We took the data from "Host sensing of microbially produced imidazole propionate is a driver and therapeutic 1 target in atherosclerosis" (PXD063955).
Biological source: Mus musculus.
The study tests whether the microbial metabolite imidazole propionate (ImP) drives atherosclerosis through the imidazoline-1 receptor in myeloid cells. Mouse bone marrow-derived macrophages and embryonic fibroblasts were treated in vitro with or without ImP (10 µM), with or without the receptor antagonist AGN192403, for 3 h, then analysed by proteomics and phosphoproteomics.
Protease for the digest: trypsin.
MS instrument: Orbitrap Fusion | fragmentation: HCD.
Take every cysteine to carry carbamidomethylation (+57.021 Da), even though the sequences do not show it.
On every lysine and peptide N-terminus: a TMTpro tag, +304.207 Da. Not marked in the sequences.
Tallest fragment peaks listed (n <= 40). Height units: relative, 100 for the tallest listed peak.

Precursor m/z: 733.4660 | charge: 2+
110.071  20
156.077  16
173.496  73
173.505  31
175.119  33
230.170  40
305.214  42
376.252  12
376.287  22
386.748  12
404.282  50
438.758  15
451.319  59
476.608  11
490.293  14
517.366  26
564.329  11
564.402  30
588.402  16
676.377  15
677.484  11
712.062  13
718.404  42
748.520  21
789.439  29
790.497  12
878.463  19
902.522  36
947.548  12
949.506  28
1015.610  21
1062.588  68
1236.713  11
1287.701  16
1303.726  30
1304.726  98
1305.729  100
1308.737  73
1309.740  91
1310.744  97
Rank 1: ANLDAIIK
Assignment confidence: secure
Other candidates: none close
Modifications: only the fixed ones
Calculated mass: 1464.9161 Da
Error: +0.9 ppm
Intensity explained: 23%
Cleavages seen: 6 of 7
Measured neutral mass: 1464.917 Da
Residues the ladder does not order: L3-D4
Peaks accounted for:
451.319: y1
564.402: y2
677.484: y3
748.520: y4
376.252: b1
490.293: b2
718.404: b4
789.439: b5
902.522: b6
1015.610: b7
305.214: intact tag
Likely also present: VLATTPSAVFR [z=2] - y1 175.119, b2 517.366, b3 588.402, y6 676.377, b5 790.497, y9 949.506, y10 1062.588